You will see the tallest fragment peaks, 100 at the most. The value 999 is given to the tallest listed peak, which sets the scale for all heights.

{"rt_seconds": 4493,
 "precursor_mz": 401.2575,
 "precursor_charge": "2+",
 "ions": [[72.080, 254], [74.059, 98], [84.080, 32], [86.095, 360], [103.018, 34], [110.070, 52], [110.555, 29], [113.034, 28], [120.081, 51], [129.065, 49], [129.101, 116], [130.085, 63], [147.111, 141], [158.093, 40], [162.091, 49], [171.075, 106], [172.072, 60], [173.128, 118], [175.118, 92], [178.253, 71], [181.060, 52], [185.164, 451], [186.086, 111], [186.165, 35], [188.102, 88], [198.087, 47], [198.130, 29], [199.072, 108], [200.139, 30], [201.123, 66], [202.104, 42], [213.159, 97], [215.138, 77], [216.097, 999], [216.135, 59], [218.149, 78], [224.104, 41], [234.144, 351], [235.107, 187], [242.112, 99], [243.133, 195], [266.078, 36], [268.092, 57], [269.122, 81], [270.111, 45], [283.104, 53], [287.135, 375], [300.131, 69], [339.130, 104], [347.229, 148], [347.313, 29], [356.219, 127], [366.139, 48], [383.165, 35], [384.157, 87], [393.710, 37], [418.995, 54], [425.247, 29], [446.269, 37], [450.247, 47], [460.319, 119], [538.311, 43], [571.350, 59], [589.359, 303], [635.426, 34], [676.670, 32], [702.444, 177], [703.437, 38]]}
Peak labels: 72.080 = Imm-V | 84.080 = Imm-K-NH3 | 86.095 = Imm-L/I | 129.101 = y_1-H2O | 130.085 = y_1-NH3 | 147.111 = y_1 | 185.164 = a_2 | 213.159 = b_2 | 216.135 = y_2-H2O | 234.144 = y_2 | 347.229 = y_3 | 356.219 = int. LEL | 460.319 = y_4 | 571.350 = y_5-H2O | 589.359 = y_5 | 702.444 = y_6
Sequences that fit:
1) VLELISK (0.99)
Theoretical neutral mass: 800.5008 Da | Mass error: -0.4 ppm | Explained intensity: 39% | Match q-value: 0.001 | Precursor neutral mass: 800.500 Da | Residues whose order the peaks leave open: none

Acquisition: Sample conditions: organism: Saccharomyces cerevisiae. Proteolytic enzyme: trypsin. Fragment ions were generated by HCD.